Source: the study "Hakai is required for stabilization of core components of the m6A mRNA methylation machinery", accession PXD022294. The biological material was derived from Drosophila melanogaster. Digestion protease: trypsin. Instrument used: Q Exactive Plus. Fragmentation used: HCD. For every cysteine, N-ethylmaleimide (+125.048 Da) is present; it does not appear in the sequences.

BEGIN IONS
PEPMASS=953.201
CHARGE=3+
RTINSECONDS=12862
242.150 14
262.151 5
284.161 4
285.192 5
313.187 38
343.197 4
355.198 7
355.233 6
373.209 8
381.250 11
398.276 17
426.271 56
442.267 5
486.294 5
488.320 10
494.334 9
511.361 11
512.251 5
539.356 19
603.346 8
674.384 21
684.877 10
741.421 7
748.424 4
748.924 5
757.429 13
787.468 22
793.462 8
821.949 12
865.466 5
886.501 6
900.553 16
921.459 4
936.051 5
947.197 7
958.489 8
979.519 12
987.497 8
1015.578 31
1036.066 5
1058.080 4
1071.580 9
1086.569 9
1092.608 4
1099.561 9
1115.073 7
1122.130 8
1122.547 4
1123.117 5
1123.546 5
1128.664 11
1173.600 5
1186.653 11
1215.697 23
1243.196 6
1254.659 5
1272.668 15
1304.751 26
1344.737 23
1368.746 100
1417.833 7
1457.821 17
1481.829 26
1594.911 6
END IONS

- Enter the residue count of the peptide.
  Number of residues: 26.

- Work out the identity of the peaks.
  262.151 -> y2 +SR | 488.320 -> y4 +LL | 603.346 -> y5 +D | 674.384 -> y6 +A | 787.468 -> y7 +L | 900.553 -> y8 +I | 1015.578 -> y9 +D | 1128.664 -> y10 +L | 1215.697 -> y11 +S | 1344.737 -> y12 +E | 1457.821 -> y13 +L | 793.462 -> y14++ +K | 936.051 -> y17++ +VSV | 1058.080 -> y19++ +ED | 1122.130 -> y20++ +K | 1186.653 -> y21++ +E | 1243.196 -> y22++ +I | 373.209 -> b4 | 486.294 -> b5 +I | 987.497 -> b9 | 1086.569 -> b10 +V | 1173.600 -> b11 +S | 1272.668 -> b12 +V | 757.429 -> b14++ +KL | 821.949 -> b15++ +E | 865.466 -> b16++ +S | 979.519 -> b18++ +LD | 1036.066 -> b19++ +I | 1092.608 -> b20++ +L | 442.267 -> y8-NH3++ | 284.161 -> b3-H2O | 355.198 -> b4-H2O | 1254.659 -> b12-H2O | 748.424 -> b14-H2O++ | 947.197 -> precursor-H2O+++ | 748.924 -> b14-H2O++ 13C

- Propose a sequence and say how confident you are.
  LSTAIEKEDVSVKLESLDILADLLSR
Match confidence: secure
Other possibilities: nothing close

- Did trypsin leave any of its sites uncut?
  2: after K7 and K13.

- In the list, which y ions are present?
  y2, y4, y5, y6, y7, y8, y9, y10, y11, y12, y13, y14, y17, y19, y20, y21 and y22.